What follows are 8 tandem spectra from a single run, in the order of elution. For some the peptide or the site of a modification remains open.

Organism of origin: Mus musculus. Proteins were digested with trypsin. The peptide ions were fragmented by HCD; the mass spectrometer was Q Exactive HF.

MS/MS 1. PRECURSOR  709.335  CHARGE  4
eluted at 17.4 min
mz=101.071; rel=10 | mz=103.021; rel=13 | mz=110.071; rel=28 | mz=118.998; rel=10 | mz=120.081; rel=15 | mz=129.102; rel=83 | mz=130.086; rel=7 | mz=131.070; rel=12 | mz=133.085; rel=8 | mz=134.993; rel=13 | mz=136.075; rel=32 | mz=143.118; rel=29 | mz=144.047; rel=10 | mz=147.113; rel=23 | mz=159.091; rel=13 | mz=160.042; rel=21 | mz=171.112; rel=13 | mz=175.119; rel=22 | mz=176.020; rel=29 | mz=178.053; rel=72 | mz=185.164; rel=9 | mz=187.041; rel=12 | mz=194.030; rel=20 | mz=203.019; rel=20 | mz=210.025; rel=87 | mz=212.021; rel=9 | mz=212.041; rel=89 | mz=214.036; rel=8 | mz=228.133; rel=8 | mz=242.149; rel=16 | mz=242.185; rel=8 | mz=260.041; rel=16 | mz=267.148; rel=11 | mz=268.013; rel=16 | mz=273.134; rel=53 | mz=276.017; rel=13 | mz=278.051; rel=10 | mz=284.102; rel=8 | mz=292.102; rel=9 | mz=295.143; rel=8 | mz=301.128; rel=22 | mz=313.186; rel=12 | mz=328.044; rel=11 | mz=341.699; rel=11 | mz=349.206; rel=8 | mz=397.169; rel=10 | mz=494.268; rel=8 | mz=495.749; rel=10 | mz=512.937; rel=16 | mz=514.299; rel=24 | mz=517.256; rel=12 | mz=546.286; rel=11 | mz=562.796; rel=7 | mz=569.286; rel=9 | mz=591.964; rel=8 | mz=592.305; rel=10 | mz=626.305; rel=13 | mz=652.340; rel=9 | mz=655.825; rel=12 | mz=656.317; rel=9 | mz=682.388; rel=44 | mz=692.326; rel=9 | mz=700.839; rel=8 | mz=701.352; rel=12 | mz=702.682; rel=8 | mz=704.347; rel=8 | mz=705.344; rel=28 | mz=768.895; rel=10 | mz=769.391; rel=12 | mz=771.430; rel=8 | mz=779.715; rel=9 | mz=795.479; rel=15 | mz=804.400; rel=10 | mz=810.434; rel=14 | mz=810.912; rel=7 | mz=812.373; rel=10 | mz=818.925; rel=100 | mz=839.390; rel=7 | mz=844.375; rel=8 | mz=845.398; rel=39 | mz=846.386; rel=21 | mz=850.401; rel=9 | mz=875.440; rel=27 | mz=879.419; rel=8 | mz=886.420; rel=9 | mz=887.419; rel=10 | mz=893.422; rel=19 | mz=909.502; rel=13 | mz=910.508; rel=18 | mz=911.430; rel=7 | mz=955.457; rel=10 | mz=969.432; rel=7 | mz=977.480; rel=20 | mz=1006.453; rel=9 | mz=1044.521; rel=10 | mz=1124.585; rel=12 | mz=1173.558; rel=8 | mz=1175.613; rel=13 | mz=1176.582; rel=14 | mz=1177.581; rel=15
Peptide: NWVERNSYSCSVVHEGLHNHHTTK
Match probability: 0.90
Mods: none; Explained intensity: 24%; Residues whose order the peaks leave open: N1-W2, E4-S7, S9-V12, L17-H21
Assignments:
110.071  immonium H
129.102  y1-H2O
130.086  y1-NH3
136.075  immonium Y
147.113  y1
159.091  immonium W
273.134  a2
284.102  b2-NH3
301.128  b2
349.206  y3
494.268  y8++
655.825  y11++
705.344  y12++
812.373  y21+++
845.398  y22+++
886.420  b7
893.422  y16++
1044.521  y9
1173.558  y10

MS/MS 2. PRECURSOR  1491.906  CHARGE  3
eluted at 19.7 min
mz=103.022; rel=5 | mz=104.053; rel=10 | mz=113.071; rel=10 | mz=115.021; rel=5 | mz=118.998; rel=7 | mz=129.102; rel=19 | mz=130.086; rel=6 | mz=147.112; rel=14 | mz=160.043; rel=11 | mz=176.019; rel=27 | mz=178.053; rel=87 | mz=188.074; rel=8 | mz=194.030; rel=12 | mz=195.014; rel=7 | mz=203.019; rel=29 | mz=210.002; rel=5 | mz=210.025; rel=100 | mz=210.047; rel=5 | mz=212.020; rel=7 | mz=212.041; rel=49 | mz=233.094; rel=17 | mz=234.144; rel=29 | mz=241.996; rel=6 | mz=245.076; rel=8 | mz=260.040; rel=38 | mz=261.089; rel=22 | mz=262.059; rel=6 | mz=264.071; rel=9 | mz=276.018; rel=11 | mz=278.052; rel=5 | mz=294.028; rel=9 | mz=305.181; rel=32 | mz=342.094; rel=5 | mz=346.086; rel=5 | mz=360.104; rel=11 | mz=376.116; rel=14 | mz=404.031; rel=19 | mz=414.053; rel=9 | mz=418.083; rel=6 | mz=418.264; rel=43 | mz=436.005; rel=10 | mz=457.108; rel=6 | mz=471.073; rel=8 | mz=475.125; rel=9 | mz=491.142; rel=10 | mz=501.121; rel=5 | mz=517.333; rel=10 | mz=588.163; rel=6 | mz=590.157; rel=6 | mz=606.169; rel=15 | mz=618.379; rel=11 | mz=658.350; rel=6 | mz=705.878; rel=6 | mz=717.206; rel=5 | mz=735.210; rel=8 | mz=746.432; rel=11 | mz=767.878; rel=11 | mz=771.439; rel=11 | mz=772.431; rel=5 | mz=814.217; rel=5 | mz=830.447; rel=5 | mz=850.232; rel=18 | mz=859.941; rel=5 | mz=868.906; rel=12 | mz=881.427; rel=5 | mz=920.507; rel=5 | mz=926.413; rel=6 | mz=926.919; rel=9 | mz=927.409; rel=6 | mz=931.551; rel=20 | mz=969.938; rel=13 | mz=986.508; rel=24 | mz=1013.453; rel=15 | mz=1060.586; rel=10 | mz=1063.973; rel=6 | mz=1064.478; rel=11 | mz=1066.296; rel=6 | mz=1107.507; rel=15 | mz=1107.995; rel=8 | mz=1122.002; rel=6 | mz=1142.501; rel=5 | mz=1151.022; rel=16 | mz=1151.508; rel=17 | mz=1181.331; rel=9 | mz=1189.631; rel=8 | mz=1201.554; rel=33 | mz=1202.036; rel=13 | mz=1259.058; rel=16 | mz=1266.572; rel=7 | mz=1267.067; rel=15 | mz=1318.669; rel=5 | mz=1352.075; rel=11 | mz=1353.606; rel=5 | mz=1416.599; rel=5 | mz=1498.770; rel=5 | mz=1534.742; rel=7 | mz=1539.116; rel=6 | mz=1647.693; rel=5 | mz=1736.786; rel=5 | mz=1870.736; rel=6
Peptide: MEDDDEDSEDSEDEEWDTSSTSSDSDSEEEEGKQTVLASK isolated at M+1
Match probability: 0.99
Mods: none; Explained intensity: 45%; Residues whose order the peaks leave open: M1-E2, S8-E9, S11-E14, S25-D26, S27-E28, G32-K33
Assignments:
104.053  immonium M
129.102  y1-H2O
130.086  y1-NH3
147.112  y1
233.094  a2
234.144  y2
261.089  b2
305.181  y3
342.094  internal EDD-H2O
346.086  internal DDD
360.104  internal EDD
376.116  b3
418.264  y4
475.125  internal EDDD
491.142  b4
517.333  y5
588.163  b5-H2O
606.169  b5
618.379  y6
717.206  b6-H2O
735.210  b6
746.432  y7
767.878  y14++
850.232  b7
868.906  y16++
926.413  y17++
926.919  y17++ isotope
931.551  y9
969.938  y18++
1013.453  y19++
1060.586  y10
1063.973  y20++
1064.478  y20++ isotope
1066.296  b9
1107.507  y21++
1142.501  y22-NH3++
1151.022  y22++
1181.331  b10
1189.631  y11
1201.554  y23++
1259.058  y24++
1318.669  y12
1352.075  y25++
1416.599  y26++
1534.742  y14
1736.786  y16

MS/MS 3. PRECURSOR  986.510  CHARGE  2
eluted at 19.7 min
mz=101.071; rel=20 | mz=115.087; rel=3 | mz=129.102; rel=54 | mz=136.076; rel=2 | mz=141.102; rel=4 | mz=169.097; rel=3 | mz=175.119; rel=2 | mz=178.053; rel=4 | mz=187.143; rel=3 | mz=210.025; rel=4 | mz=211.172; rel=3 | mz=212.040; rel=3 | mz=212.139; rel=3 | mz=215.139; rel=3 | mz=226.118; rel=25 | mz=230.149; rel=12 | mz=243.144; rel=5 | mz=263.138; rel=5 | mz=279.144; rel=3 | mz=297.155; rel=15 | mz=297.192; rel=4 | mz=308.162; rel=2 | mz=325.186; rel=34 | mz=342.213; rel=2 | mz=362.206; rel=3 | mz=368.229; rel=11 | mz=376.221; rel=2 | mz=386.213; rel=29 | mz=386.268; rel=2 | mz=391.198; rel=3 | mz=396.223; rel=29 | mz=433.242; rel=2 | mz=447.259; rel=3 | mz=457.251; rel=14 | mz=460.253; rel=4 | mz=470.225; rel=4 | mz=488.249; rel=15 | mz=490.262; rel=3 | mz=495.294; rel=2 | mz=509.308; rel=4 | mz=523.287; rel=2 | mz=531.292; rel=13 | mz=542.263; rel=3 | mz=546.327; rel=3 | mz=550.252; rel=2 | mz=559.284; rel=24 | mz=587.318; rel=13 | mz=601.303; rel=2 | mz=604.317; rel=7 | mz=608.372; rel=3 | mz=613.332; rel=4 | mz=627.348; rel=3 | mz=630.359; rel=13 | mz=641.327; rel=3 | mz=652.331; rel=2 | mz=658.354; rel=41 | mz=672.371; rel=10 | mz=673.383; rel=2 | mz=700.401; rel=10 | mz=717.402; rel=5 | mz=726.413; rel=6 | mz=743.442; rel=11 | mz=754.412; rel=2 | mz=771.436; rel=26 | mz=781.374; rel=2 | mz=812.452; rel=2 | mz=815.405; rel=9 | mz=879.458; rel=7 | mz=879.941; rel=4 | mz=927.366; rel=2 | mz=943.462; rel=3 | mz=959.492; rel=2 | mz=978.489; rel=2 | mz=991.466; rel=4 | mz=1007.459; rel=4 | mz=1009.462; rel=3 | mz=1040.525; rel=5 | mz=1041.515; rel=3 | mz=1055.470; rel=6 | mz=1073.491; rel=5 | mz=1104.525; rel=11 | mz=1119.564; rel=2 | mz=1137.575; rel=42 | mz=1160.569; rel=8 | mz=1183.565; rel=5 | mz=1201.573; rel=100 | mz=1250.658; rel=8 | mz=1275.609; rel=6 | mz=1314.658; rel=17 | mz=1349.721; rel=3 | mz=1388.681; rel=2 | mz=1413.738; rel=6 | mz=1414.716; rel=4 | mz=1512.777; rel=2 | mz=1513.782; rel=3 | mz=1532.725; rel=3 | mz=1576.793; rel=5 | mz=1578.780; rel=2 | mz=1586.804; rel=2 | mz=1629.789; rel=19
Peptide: unidentified

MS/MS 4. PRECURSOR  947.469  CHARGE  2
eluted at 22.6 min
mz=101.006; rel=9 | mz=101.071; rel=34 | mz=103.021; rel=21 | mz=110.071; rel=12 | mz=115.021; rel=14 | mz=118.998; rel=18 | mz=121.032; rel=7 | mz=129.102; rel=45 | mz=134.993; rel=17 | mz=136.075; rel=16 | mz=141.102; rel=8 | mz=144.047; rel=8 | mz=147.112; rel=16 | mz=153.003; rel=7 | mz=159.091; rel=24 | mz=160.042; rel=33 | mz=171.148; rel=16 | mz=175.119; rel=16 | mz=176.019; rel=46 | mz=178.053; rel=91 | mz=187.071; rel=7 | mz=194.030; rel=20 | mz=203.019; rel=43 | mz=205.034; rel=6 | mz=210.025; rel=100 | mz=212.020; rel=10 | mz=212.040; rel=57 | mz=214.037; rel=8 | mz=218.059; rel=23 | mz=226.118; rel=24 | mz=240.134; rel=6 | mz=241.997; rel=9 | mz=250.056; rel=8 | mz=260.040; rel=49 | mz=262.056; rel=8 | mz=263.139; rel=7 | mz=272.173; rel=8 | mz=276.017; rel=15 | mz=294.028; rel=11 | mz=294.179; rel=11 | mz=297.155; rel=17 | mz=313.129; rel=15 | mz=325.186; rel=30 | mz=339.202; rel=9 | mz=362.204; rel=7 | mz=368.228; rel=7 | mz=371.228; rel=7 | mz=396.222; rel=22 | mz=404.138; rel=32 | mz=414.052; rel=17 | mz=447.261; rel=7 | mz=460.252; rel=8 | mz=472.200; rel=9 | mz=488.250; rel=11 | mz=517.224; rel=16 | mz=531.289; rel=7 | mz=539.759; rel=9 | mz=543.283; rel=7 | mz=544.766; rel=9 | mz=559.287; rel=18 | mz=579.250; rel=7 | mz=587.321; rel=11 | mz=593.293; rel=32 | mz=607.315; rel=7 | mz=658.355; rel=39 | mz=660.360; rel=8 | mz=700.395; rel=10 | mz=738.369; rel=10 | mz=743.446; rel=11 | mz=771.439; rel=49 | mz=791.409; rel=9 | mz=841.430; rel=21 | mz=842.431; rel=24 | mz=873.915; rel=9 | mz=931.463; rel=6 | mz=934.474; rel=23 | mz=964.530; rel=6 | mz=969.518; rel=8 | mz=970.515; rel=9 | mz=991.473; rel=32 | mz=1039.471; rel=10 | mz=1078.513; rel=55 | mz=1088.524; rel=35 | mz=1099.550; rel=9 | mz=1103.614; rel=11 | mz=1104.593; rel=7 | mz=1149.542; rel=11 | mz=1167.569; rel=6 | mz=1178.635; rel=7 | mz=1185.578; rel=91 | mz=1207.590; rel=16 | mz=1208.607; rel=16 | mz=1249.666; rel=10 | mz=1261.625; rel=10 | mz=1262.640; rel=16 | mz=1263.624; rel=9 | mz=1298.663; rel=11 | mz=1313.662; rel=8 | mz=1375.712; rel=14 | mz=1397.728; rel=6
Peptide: GC[+57.0215]WILYEKPHFQGQK isolated at M+3
Match probability: 0.70
Assignments:
101.071  immonium Q
110.071  immonium H
129.102  y1-H2O
136.075  immonium Y
147.112  y1
159.091  immonium W
218.059  b2
404.138  b3
460.252  y4
517.224  b4
607.315  y5
841.430  y7
842.431  y7 isotope
969.518  y8
970.515  y8 isotope
1261.625  y10

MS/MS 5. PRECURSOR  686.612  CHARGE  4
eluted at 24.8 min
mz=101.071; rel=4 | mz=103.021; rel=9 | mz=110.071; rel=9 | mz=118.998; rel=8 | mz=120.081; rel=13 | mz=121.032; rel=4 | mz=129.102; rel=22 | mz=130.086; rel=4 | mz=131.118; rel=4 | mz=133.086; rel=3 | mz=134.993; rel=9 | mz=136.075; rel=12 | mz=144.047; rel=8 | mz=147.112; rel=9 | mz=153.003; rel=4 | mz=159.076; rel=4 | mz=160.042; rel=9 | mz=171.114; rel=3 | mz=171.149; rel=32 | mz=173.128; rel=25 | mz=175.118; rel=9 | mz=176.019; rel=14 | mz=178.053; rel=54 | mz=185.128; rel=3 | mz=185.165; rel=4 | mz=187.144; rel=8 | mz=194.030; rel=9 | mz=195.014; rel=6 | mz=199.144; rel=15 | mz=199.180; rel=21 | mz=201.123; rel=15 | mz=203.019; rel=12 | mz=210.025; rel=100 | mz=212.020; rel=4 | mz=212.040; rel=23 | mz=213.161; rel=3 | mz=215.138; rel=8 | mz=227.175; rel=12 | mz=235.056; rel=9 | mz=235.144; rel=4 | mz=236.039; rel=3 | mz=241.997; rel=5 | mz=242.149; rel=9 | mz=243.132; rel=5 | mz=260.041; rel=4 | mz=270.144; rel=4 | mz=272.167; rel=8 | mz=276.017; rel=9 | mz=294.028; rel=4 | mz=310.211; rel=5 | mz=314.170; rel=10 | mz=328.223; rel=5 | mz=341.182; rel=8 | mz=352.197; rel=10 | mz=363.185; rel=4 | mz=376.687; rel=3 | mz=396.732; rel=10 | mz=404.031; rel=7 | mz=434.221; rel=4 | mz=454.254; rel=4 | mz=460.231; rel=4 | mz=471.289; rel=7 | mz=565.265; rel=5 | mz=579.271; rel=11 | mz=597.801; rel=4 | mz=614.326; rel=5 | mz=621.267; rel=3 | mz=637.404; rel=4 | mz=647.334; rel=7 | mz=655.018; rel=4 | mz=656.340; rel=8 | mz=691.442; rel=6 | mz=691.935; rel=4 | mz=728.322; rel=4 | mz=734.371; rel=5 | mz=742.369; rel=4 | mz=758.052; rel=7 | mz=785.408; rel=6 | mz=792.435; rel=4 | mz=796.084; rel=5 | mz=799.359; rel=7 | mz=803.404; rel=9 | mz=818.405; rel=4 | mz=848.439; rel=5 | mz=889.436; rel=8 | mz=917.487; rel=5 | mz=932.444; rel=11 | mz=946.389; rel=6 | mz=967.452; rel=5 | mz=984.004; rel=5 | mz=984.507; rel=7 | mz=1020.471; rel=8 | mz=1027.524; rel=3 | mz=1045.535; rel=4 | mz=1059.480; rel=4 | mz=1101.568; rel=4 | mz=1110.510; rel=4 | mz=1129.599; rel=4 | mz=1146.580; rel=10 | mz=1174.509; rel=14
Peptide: SLSALAFSPDGKYIVTGEN[+0.9840]GHRPAVR
Match probability: 0.85
Mods: deamidation on N19; Explained intensity: 18%; Residues whose order the peaks leave open: S1-L2, S3-L5, P9-K12, Y13-I14, T16-N19, G20-V25
Assignments:
110.071  immonium H
120.081  immonium F
136.075  immonium Y
173.128  a2
175.118  y1
201.123  b2
270.144  b3-H2O
341.182  b4-H2O
396.732  y7++
597.801  y11++
647.334  y12++
656.340  y18+++
734.371  y20+++
758.052  y21+++
785.408  y14++
848.439  y24+++
984.004  y18++
984.507  y18++ isotope
1027.524  y19++

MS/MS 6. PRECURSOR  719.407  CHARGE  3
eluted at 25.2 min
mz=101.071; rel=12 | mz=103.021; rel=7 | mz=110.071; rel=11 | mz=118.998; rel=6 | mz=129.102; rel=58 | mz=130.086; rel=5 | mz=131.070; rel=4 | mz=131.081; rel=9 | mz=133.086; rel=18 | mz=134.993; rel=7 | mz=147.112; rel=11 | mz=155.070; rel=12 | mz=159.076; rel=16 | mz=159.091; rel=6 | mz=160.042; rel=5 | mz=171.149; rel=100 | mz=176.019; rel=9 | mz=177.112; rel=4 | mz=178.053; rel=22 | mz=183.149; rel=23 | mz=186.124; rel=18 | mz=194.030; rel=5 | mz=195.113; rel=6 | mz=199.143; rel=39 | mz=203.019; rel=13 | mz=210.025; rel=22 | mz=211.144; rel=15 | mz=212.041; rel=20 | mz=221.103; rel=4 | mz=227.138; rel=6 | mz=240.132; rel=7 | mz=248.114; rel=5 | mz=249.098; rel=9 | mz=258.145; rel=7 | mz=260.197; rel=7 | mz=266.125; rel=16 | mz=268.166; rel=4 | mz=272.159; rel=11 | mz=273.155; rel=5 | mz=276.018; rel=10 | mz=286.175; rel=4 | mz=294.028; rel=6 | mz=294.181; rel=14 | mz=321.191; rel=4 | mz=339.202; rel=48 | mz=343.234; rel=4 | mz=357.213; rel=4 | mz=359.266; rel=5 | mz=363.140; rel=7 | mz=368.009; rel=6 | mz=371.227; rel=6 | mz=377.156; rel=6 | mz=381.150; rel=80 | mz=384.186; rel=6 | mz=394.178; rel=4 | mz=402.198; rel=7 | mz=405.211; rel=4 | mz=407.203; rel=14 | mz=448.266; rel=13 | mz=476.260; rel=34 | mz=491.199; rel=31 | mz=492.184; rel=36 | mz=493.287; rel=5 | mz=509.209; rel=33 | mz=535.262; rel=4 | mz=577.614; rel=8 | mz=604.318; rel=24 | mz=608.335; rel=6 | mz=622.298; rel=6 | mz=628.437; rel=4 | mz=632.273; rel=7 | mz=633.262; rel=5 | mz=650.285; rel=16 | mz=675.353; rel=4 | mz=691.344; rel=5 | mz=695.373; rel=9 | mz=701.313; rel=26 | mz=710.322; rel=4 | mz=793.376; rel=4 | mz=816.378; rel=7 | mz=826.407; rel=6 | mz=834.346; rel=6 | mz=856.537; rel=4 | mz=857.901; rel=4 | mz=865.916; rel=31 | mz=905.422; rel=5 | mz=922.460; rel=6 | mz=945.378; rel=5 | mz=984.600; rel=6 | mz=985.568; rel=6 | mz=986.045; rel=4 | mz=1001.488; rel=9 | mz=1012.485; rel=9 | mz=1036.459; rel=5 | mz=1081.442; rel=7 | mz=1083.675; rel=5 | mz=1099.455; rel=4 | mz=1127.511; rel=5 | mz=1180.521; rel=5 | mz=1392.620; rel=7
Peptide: GKGGSGDSAVKQVQIDGLVVLK isolated at M+1
Match probability: 0.75
Assignments:
101.071  immonium Q
129.102  y1-H2O
130.086  y1-NH3
147.112  y1
186.124  b2
260.197  y2
359.266  y3
628.437  y6
816.378  b10
856.537  y8
984.600  y9
1083.675  y10

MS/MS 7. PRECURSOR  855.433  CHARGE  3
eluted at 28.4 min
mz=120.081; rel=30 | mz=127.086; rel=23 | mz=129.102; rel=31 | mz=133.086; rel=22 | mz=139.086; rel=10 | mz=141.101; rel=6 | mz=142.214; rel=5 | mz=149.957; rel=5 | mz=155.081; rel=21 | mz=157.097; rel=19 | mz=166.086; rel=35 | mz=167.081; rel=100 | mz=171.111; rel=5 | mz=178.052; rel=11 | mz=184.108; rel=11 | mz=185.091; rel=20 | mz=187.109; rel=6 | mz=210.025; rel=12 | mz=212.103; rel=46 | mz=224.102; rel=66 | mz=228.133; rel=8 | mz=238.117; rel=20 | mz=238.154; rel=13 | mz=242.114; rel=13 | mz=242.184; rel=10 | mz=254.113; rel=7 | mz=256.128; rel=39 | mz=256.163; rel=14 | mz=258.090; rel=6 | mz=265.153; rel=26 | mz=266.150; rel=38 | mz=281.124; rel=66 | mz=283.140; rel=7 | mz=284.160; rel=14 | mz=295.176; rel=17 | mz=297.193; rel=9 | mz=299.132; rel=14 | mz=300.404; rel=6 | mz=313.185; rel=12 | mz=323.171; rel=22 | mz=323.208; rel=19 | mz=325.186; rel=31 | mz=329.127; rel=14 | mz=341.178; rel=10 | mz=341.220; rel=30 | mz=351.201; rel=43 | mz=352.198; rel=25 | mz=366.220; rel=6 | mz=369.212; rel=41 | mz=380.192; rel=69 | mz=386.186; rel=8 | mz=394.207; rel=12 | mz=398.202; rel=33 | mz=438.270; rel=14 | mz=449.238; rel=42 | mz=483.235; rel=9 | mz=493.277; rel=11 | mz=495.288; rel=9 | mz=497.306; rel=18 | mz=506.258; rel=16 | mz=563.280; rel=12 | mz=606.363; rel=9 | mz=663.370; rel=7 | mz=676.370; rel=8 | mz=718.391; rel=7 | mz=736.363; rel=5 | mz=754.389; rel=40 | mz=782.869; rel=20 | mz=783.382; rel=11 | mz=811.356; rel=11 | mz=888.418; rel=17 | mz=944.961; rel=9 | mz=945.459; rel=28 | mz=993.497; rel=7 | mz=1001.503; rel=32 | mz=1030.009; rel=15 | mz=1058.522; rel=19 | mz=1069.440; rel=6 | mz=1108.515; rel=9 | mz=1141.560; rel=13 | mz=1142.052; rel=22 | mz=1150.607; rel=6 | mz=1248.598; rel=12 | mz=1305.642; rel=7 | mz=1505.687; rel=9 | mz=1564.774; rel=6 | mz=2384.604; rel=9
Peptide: GPTIKPC[+57.0215]PPC[+57.0215]KC[+57.0215]PAPNLLGGPSVF
Match probability: 0.99
Mods: carbamidomethylation on C7, carbamidomethylation on C10 and carbamidomethylation on C12; Explained intensity: 59%; Peptide ends: one end was not made by the enzyme; Residues whose order the peaks leave open: G1-P2, P6-C7, P8-C10, K11-A14, P15-N16, P21-S22
Assignments:
120.081  immonium F
127.086  a2
155.081  b2
166.086  y1
212.103  internal GGP
224.102  internal GPS-H2O
228.133  a3
238.117  b3-H2O
242.114  internal GPS
256.128  b3
265.153  y2
266.150  internal PAP
283.140  internal APN
284.160  internal PSV
299.132  internal GGPS
325.186  internal PNL
329.127  internal C[+57.0215]PA
341.178  internal GPSV
341.220  a4
351.201  b4-H2O
369.212  b4
380.192  internal PAPN
386.186  internal KPC[+57.0215]
438.270  internal PNLL
449.238  y4
483.235  internal KPC[+57.0215]P
493.277  internal PAPNL
495.288  internal PNLLG
497.306  b5
506.258  y5
563.280  y6
676.370  y7
754.389  b7
782.869  b14++
888.418  b16++
944.961  b17++
1001.503  b18++
1030.009  b19++
1058.522  b20++
1108.515  b10
1141.560  b22-H2O++
1142.052  b22-NH3++

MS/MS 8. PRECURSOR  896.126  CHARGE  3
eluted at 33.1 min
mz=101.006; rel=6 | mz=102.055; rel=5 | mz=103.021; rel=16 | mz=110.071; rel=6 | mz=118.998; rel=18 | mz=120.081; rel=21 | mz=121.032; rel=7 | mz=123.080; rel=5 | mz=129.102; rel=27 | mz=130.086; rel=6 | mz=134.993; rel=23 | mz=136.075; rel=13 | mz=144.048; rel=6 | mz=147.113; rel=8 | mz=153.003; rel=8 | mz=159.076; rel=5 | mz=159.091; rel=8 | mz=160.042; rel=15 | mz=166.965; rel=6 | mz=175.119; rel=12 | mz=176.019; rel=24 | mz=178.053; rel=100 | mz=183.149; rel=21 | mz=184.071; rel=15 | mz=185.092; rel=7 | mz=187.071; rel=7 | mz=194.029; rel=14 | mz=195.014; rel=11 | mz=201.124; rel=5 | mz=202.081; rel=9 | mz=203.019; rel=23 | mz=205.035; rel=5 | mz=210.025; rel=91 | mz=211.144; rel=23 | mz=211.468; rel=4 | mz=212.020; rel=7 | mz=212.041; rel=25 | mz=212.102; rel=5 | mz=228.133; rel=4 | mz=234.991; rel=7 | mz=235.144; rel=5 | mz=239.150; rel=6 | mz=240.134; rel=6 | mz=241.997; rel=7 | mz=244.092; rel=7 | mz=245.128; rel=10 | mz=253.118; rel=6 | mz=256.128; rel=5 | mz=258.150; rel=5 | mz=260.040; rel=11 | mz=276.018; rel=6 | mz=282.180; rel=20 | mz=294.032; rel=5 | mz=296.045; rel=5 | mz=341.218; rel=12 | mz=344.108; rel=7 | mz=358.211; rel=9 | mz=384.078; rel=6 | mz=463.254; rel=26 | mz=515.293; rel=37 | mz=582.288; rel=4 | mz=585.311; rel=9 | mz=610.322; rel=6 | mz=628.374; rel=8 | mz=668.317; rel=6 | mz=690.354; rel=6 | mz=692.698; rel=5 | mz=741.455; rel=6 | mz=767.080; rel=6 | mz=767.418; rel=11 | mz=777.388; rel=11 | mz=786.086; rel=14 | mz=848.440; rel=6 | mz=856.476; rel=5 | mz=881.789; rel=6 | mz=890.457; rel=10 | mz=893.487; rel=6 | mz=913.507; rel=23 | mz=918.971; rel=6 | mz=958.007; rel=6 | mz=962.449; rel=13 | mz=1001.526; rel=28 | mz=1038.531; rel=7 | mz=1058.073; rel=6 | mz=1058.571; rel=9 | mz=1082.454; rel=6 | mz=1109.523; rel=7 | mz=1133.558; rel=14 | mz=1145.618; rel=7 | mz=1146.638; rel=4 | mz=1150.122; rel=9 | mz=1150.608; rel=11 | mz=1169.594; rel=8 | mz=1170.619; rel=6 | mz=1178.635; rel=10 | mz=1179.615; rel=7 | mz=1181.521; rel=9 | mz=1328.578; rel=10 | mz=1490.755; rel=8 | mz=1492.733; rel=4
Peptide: [+43.0058]-TGEGPSLSEQELQKVSTGLEELRR
Match probability: 0.35
Assignments:
102.055  immonium E
175.119  y1
184.071  b2-H2O
202.081  b2
786.086  y21+++
890.457  parent-NH3+++
893.487  y15++
958.007  y16++
1001.526  y17++
1058.073  y18++
1058.571  y18++ isotope
1150.122  y20++
1169.594  b22-H2O++
1178.635  y21++